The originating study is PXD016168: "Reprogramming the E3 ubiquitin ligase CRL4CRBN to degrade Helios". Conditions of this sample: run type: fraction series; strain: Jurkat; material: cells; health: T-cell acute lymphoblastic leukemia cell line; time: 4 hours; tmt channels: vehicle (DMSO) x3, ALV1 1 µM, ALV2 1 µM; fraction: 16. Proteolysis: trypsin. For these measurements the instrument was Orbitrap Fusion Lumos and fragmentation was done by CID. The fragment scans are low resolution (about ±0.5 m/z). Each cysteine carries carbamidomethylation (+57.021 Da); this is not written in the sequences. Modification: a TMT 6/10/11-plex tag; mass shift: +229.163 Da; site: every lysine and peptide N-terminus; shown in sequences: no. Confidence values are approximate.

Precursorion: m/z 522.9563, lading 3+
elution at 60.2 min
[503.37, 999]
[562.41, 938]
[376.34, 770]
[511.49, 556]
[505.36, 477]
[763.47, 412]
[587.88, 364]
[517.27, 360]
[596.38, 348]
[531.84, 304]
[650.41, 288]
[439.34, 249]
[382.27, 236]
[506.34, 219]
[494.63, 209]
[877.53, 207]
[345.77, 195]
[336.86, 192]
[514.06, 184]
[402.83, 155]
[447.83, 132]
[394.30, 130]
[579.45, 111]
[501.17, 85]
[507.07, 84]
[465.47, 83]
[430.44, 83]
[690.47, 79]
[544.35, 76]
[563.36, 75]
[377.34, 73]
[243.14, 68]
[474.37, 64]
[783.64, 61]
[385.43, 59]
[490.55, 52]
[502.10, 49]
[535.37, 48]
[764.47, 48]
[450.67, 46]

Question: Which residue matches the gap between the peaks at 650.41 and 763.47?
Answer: Gap: 113.06 | Match: leucine or isoleucine (L/I) | Residue mass: 113.08

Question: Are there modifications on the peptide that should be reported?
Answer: Nope.

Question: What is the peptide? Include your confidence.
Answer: FGTDLNQGEK
How sure: 99%
Alternatives: none found

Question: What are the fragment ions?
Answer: 345.77 y4++; 376.34 y1; 377.34 b1; 382.27 b5++; 402.83 y5++; 430.44 b6-H2O++; 439.34 b6++; 503.37 b7++; 505.36 y2; 506.34 y2 M+1; 531.84 b8++; 535.37 b3; 544.35 y3-H2O; 562.41 y3; 563.36 y3 M+1; 650.41 b4; 690.47 y4; 763.47 b5; 764.47 b5 M+1; 877.53 b6